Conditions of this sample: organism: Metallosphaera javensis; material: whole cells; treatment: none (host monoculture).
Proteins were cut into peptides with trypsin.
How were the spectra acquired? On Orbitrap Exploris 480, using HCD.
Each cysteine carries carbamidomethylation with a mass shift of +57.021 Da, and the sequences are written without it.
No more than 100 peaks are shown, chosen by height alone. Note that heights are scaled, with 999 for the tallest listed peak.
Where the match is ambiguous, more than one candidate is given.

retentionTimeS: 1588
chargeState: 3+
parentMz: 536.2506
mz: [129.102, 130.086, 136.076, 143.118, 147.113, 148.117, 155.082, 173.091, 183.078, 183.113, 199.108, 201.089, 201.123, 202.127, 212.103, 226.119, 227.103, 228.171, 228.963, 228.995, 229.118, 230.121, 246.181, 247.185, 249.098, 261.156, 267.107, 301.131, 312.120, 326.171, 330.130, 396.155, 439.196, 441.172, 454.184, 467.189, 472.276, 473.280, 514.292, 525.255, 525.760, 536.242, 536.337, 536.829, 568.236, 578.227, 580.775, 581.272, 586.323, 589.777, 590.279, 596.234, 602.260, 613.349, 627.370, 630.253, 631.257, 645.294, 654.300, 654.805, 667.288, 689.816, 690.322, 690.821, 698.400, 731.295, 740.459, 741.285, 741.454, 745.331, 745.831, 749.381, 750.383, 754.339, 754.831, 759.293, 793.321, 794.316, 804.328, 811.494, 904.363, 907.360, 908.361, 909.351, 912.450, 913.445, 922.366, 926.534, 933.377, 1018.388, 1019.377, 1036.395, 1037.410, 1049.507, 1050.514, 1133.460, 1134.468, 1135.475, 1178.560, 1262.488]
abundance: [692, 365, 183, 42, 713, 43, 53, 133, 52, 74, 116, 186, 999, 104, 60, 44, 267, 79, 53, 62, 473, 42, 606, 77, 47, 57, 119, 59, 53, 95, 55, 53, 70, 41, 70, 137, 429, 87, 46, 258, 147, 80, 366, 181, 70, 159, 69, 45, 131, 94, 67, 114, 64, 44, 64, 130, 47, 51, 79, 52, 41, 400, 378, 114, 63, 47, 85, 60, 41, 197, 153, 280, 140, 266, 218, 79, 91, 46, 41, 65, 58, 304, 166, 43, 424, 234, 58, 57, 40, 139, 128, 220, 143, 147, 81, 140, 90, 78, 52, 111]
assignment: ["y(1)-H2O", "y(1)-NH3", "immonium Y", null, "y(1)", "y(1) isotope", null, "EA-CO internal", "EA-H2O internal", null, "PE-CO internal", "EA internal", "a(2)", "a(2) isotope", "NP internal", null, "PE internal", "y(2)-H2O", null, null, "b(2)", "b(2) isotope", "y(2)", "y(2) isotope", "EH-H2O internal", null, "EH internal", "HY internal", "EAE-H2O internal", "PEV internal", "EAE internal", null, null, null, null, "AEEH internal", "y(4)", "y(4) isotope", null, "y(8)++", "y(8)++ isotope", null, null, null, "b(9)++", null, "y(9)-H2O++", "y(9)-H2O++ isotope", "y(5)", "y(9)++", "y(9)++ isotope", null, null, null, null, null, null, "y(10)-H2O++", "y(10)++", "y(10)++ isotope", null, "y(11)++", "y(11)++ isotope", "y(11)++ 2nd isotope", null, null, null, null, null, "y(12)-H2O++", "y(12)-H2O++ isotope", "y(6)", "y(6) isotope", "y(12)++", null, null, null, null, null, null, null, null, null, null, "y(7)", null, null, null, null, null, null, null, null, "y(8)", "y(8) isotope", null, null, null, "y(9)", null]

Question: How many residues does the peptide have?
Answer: Residue count: 13.

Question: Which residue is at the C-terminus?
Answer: Lysine (K)

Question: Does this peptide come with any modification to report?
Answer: Modifications to report: none.

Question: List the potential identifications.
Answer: VEAEEHYYNPEVK
Posterior probability: 99%